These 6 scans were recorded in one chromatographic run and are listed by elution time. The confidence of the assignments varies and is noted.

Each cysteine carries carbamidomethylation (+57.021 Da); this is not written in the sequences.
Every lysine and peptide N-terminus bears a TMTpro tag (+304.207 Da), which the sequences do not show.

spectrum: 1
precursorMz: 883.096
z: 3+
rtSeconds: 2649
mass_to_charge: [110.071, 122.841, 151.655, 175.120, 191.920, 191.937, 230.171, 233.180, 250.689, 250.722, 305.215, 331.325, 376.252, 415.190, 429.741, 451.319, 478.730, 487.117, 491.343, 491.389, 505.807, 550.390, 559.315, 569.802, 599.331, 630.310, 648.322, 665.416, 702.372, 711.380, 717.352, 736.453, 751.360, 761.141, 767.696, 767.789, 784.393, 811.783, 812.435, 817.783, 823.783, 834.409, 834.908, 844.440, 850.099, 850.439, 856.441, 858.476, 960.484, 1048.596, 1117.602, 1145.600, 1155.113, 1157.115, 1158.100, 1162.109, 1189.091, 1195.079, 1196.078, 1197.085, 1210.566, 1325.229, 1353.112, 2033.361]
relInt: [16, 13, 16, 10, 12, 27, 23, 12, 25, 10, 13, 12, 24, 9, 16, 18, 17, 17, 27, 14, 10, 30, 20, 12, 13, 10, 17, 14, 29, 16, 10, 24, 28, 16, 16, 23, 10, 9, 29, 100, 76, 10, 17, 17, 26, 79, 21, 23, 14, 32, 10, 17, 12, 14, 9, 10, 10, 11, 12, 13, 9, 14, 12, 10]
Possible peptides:
1. AGEARS[Phospho]PLEHS[Phospho]PSQADVK	0.98
Molecular formula: C94[13C]14H179N27[15N]4O41P2 | From protein: Voltage-gated delayed rectifier potassium channel KCNH5 (Kcnh5, Q920E3) | Measured neutral mass: 2646.266 Da
Peak labels: 451.319 -> y1 +K, 550.390 -> y2 +V, 665.416 -> y3 +D, 736.453 -> y4 +A, 1048.596 -> y7 +PSQ, 376.252 -> b1 +A, 478.730 -> b6++, 648.322 -> b9++ +PLE, 559.315 -> y8-H3PO4++, 858.476 -> b6-H3PO4, 429.741 -> b6-H3PO4++, 599.331 -> b9-H3PO4++, 751.360 -> b11-H3PO4++, 850.439 -> p-H3PO4+++, 110.071 -> Imm-H, 305.215 -> intact tag

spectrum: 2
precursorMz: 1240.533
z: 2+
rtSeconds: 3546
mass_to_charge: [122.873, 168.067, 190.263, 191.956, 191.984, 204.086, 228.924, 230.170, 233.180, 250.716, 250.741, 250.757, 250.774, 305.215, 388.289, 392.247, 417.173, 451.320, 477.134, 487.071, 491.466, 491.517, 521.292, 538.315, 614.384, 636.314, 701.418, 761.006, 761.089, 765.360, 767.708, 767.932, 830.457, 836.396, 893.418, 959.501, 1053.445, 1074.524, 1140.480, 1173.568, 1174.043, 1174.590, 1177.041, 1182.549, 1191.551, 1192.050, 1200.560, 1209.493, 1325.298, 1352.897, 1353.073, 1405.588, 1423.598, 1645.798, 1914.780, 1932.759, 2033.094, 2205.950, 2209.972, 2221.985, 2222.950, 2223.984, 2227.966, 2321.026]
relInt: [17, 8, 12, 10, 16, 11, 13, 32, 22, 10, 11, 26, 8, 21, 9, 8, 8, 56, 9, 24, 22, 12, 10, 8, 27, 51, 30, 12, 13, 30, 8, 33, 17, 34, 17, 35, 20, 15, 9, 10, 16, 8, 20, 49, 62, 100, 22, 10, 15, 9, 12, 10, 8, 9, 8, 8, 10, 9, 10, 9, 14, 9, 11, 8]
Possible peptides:
1. SEDEAGCSS[Phospho]VDEESYK	0.95
Molecular formula: C86[13C]14H157N20[15N]4O44PS | From protein: Arginine/serine-rich coiled-coil protein 2 (Rsrc2, A2RTL5) | Measured neutral mass: 2479.051 Da
Peak labels: 451.320 -> y1 +K, 614.384 -> y2 +Y, 701.418 -> y3 +S, 830.457 -> y4 +E, 959.501 -> y5 +E, 1074.524 -> y6 +D, 392.247 -> b1 +S, 521.292 -> b2 +E, 636.314 -> b3 +D, 765.360 -> b4 +E, 836.396 -> b5 +A, 893.418 -> b6 +G, 1053.445 -> b7 +C, 1140.480 -> b8 +S, 1209.493 -> b9-H3PO4, 1423.598 -> b11-H3PO4, 1191.551 -> p-H3PO4++, 305.215 -> intact tag, 1192.050 -> p-H3PO4++ iso1

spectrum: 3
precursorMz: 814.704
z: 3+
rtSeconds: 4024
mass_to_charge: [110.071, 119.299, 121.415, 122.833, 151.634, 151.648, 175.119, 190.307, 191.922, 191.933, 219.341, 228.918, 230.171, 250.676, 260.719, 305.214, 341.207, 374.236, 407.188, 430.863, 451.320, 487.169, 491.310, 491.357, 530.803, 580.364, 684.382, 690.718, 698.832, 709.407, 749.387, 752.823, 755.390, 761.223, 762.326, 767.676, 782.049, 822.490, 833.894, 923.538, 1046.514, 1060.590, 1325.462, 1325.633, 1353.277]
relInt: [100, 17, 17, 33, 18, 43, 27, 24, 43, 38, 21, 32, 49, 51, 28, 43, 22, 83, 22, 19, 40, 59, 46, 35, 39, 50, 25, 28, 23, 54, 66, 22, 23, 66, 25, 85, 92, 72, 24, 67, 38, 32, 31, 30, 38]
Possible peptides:
1. S[Phospho]PSES[Phospho]AEETHTLEEK	0.50
2. S[Phospho]PS[Phospho]ESAEETHTLEEK	0.35
From protein: Ran-binding protein 3 (Ranbp3, Q9CT10) | Measured neutral mass: 2441.090 Da
Peak labels (first sequence): 451.320 -> y1 +K, 580.364 -> y2 +E, 709.407 -> y3 +E, 822.490 -> y4 +L, 923.538 -> y5 +T, 1060.590 -> y6 +H, 530.803 -> y6++, 782.049 -> p-H3PO4+++, 110.071 -> Imm-H, 305.214 -> intact tag

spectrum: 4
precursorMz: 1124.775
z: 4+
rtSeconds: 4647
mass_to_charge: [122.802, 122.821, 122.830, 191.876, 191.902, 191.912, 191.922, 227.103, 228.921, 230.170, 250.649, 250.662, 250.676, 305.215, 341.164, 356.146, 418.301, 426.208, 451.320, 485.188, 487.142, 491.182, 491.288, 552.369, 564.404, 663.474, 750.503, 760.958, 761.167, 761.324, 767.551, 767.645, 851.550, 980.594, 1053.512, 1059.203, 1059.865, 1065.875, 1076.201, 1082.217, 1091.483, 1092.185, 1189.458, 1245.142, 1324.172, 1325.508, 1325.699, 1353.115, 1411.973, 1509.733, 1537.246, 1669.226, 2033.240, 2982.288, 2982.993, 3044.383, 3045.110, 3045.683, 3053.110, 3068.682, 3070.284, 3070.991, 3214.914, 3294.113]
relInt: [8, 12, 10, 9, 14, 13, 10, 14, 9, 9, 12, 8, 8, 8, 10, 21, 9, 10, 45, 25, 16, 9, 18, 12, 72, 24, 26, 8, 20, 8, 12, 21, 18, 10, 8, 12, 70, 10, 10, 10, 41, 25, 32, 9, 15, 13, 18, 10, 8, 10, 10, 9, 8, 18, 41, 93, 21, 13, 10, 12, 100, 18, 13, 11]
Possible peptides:
1. ES[Phospho]ESDQEPEEEIGM[Oxidation]TSEKNDETESTETSVLK	0.35
2. ESES[Phospho]DQEPEEEIGM[Oxidation]TSEKNDETESTETSVLK	0.25
Measured neutral mass: 4495.071 Da
Peak labels (first sequence): 451.320 -> y1 +K, 564.404 -> y2 +L, 663.474 -> y3 +V, 750.503 -> y4 +S, 851.550 -> y5 +T, 980.594 -> y6 +E, 1189.458 -> b7, 1245.142 -> y17-NH3++, 1091.483 -> b7-H3PO4, 356.146 -> int EPE, 485.188 -> int EPEE, 305.215 -> intact tag

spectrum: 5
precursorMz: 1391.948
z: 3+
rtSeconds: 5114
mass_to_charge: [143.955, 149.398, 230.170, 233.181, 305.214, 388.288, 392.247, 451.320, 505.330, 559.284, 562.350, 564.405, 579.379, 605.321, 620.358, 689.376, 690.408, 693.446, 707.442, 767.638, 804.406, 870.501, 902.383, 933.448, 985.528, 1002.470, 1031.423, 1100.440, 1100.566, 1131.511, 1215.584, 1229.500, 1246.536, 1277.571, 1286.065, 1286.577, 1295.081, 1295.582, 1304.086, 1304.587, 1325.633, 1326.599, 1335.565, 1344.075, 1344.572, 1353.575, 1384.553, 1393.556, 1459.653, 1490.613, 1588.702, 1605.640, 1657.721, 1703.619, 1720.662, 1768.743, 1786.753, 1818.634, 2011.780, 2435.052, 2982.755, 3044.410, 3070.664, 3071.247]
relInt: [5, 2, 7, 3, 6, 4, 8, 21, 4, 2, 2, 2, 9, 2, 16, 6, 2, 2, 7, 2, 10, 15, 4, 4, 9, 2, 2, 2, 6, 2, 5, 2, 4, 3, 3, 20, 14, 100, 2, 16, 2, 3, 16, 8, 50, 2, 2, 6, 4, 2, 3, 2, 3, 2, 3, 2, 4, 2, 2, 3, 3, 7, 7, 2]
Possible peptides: not identified
Measured neutral mass: 4172.822 Da

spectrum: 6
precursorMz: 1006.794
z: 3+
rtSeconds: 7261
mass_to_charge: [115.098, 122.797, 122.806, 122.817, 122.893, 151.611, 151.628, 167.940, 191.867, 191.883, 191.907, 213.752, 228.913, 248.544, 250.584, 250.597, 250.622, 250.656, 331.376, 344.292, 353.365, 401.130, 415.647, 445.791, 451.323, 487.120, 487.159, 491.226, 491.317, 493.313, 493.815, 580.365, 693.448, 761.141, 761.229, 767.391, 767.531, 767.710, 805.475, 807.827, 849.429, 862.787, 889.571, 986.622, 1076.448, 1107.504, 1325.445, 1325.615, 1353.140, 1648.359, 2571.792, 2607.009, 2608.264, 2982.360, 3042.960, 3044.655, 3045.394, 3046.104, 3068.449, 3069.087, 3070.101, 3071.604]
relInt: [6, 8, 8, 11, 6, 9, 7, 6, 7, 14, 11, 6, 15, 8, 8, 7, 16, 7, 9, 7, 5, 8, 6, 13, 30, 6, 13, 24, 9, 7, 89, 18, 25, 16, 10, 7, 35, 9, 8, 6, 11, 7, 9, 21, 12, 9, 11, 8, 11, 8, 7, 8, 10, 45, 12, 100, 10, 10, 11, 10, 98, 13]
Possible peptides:
1. SSSDS[Phospho]VEEETVDS[Phospho]DTPPVLEK	0.15
2. SSSDS[Phospho]VEEET[Phospho]VDSDTPPVLEK	0.15
3. SSSDS[Phospho]VEEETVDSDT[Phospho]PPVLEK	0.10
4. SSS[Phospho]DSVEEETVDS[Phospho]DTPPVLEK	0.10
Measured neutral mass: 3017.360 Da
Peak labels (first sequence): 451.323 -> y1 +K, 580.365 -> y2 +E, 693.448 -> y3 +L, 889.571 -> y5 +PV, 986.622 -> y6 +P, 493.815 -> y6++, 1076.448 -> b7, 849.429 -> b6-H3PO4, 1107.504 -> b8-H3PO4

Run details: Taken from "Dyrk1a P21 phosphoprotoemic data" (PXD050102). Organism(s): Mus musculus. Sample conditions: material: whole brain; time: postnatal day 21; extract: phosphopeptide immunoaffinity enrichment. Peptides were generated by digestion with trypsin. Note that the data were acquired on Orbitrap Fusion with HCD fragmentation.